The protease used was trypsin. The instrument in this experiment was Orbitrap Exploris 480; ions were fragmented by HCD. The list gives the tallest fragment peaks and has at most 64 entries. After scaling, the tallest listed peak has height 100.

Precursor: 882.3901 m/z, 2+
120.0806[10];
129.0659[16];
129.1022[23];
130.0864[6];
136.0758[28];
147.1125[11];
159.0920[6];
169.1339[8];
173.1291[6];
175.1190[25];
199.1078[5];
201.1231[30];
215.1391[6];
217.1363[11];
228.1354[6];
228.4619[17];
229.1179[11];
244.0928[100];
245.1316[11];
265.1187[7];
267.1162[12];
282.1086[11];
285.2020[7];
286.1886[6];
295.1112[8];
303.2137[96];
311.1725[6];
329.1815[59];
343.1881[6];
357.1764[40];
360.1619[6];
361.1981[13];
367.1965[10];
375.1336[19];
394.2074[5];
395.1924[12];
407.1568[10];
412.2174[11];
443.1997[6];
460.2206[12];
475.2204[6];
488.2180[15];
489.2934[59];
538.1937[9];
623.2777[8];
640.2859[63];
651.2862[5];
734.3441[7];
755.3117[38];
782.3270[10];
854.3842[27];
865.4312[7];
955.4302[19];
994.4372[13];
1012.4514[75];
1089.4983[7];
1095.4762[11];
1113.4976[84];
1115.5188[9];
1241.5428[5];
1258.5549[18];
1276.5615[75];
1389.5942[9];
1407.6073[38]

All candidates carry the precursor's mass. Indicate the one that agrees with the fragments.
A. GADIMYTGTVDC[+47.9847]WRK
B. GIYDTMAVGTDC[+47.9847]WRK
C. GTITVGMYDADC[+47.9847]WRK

A, that is, GADIMYTGTVDC[+47.9847]WRK. Counting the matched b and y ions gives 16 for A, 6 for B and 5 for C.

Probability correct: 90%
Peak identities: 129.0659 is b2 | 129.1022 is y1-18 | 130.0864 is y1-17 | 136.0758 is immonium Y | 147.1125 is y1 | 159.0920 is immonium W | 173.1291 is int(TV-28) | 201.1231 is int(TV) | 217.1363 is int(IM-28) | 229.1179 is int(DI) | 244.0928 is b3 | 245.1316 is int(IM) | 265.1187 is int(YT) | 267.1162 is int(MY-28) | 285.2020 is y2-18 | 286.1886 is y2-17 | 295.1112 is int(MY) | 303.2137 is y2 | 329.1815 is a4 | 343.1881 is int(WR) | 357.1764 is b4 | 460.2206 is a5 | 488.2180 is b5 | 489.2934 is y3 | 640.2859 is y4 | 651.2862 is b6 | 755.3117 is y5 | 854.3842 is y6 | 955.4302 is y7 | 994.4372 is y8-18 | 1012.4514 is y8 | 1113.4976 is y9 | 1258.5549 is y10-18 | 1276.5615 is y10 | 1389.5942 is y11-18 | 1407.6073 is y11